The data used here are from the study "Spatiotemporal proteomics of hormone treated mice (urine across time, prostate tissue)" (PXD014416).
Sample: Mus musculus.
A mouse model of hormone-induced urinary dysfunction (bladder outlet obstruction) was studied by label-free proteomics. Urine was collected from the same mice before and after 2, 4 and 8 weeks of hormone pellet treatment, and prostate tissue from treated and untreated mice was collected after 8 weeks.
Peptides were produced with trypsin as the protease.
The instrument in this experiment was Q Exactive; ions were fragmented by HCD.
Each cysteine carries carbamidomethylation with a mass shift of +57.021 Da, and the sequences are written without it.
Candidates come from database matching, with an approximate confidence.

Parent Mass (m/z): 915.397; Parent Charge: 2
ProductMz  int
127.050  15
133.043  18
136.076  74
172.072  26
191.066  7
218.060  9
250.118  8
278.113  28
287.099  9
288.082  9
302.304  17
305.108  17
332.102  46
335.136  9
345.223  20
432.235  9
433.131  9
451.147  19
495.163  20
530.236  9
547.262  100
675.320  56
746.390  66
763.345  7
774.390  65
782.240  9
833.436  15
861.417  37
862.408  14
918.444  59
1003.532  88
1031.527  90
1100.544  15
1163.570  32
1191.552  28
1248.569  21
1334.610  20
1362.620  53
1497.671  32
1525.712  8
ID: RFQDQVSGLCGNYNGD, probability 99%
Backbone bonds with an ion: 12 of 15
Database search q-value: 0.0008
From protein: Mucin-2 (Fcgbpl1, E9PVG8)
Precursor neutral mass: 1828.779 Da
Cleavage: one end was not made by the enzyme
Stretches of unproven order: R1-Q3, G15-D16
Matched peaks: immonium C(cam) at 133.043; immonium Y at 136.076; int GN at 172.072; y2 at 191.066; int CG at 218.060; int NY-CO at 250.118; int NY at 278.113; y3-H2O at 287.099; y3-NH3 at 288.082; y3 at 305.108; int CGN at 332.102; int GNY at 335.136; b3 at 432.235; y4-NH3 at 451.147; int CGNY at 495.163; b4-NH3 at 530.236; b4 at 547.262; b5 at 675.320; a6 at 746.390; b13^2+ at 763.345; b6 at 774.390; y7-NH3 at 782.240; b7 at 861.417; b8 at 918.444; a9 at 1003.532; b9 at 1031.527; b10 at 1191.552; b11 at 1248.569; b12 at 1362.620